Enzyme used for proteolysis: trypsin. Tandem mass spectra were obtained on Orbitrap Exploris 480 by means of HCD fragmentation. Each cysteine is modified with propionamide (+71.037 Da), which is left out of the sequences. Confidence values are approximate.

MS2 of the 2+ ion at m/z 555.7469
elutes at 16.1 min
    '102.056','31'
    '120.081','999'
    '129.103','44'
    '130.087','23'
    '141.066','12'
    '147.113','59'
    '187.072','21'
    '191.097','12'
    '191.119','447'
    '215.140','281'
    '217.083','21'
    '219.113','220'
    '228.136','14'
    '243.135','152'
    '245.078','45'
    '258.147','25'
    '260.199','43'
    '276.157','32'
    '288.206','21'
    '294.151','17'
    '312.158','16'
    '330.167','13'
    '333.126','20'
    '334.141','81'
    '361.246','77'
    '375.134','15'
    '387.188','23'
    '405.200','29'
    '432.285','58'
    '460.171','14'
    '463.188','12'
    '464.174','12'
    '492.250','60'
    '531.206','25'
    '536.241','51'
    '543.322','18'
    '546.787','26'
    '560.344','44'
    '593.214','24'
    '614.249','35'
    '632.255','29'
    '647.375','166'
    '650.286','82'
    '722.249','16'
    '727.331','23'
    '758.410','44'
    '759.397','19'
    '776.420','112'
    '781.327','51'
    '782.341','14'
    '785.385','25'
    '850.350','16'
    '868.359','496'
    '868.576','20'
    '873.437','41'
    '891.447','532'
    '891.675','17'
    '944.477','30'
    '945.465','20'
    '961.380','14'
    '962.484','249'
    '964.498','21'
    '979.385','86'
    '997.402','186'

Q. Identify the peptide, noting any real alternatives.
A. IESMNMEEK (high, 99%)

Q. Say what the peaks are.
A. y7+ at 868.36, a2+ at 215.14, y8+ at 997.40, b2+ at 243.14, y8-H2O+ at 979.39, y5+ at 650.29, y1+ at 147.11, y6+ at 781.33, y4+ at 536.24, y1-H2O+ at 129.10, y2+ at 276.16, E immonium at 102.06, y3+ at 405.20, y2-H2O+ at 258.15, y1-NH3+ at 130.09, y3-H2O+ at 387.19, int SMN at 333.13, b3-H2O+ at 312.16, y7-H2O+ at 850.35, int NME at 375.13, b3+ at 330.17

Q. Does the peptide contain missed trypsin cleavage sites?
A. Missed cleavages: none.

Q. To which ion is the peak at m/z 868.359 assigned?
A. The ion at m/z 868.359 is y7+, corresponding to the last 7 residues (SMNMEEK), charge 1+.

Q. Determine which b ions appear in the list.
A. b2 and b3.